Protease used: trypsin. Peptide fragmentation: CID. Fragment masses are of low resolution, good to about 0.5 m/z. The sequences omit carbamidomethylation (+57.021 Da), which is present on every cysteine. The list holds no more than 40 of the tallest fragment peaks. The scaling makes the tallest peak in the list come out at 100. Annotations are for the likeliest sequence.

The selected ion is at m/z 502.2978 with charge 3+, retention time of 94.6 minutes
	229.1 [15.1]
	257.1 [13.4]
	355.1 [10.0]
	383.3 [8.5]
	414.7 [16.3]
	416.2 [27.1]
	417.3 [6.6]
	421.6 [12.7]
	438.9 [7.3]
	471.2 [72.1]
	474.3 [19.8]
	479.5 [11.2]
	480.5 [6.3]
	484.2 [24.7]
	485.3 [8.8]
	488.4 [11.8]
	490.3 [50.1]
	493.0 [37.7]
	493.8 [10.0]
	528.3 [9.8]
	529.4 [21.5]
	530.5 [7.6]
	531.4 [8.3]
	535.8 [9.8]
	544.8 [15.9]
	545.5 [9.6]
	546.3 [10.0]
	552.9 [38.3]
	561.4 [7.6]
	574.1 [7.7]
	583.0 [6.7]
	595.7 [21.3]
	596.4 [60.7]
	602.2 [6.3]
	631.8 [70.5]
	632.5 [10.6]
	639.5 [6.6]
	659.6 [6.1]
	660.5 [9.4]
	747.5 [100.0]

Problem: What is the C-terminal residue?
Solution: That is lysine (K).

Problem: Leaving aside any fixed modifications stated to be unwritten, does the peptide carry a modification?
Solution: Yes (a heavy SILAC label on K8 and a heavy SILAC label on K13).

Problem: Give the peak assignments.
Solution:
m/z 414.7: y7^2
m/z 471.2: y8^2 +L
m/z 552.9: y9^2 +Y
m/z 596.4: y10^2 +S
m/z 631.8: y11^2 +A
m/z 383.3: b4-H2O
m/z 546.3: b5-H2O

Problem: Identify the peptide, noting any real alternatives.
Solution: ELASYLPK[Label:13C(6)15N(2)]PMVIK[Label:13C(6)15N(2)]
Reliability: confident

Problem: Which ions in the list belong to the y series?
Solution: y7, y8, y9, y10 and y11.

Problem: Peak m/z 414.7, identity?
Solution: At m/z 414.7 the ion is y7^2, which denotes the last 7 residues (PKPMVIK), charge 2+.